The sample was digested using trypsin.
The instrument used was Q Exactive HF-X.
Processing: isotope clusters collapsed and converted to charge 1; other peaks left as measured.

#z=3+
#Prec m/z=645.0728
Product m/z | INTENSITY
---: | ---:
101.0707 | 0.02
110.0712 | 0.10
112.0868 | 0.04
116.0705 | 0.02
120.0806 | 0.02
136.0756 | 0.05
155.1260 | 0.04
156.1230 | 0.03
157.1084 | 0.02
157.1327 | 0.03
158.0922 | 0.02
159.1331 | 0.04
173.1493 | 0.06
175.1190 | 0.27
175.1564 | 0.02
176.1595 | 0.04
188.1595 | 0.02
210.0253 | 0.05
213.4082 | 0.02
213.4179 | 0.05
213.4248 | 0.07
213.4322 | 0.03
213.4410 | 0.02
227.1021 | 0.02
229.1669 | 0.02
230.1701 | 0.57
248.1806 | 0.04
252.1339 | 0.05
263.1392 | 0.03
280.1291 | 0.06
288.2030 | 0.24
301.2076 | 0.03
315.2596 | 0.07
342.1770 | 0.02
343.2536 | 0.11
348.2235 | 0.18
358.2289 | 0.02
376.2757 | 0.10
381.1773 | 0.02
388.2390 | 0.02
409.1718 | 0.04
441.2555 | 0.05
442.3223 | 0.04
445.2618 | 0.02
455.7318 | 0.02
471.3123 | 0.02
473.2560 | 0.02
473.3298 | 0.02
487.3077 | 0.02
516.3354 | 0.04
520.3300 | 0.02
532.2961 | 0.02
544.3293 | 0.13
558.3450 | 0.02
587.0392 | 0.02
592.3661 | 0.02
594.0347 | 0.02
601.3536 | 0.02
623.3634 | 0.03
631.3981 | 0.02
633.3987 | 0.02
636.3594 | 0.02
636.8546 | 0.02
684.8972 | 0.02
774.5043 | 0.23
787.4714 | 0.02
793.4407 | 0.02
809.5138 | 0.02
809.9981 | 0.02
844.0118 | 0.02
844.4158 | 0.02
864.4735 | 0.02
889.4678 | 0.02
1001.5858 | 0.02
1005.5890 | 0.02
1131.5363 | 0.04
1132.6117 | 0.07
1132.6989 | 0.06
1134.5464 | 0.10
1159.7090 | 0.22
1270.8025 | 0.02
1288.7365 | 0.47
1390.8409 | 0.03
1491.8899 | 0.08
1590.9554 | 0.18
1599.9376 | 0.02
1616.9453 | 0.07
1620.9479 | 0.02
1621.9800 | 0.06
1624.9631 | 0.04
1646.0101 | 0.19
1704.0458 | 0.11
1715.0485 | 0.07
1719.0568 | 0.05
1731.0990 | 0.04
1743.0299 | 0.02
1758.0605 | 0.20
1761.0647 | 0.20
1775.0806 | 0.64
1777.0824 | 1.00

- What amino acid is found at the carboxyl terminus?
  That is arginine (R).

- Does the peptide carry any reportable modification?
  Yes. Reportable: a TMT 6/10/11-plex tag on the N-terminus, a TMT 6/10/11-plex tag on K5 and a TMT 6/10/11-plex tag on K8.

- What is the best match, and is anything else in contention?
  [TMT6plex]-LVTSK[TMT6plex]GDK[TMT6plex]ELR, 0.99

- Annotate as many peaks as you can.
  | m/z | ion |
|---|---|
| 175.1190 | y1 |
| 288.2030 | y2 |
| 774.5043 | y4 |
| 1390.8409 | y8 |
| 1491.8899 | y9 |
| 1590.9554 | y10 |
| 343.2536 | b1 |
| 442.3223 | b2 |
| 1159.7090 | b7 |
| 1646.0101 | b9 |
| 157.1084 | y1-18 |
| 158.0922 | y1-17 |
| 787.4714 | y10-17(2+) |
| 315.2596 | a1 |
| 112.0868 | imm R-17 |
| 230.1701 | cleaved tag |

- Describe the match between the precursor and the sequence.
  Error in ppm: -0.6 (calculated m/z 645.0732).

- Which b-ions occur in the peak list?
  b1, b2, b7 and b9.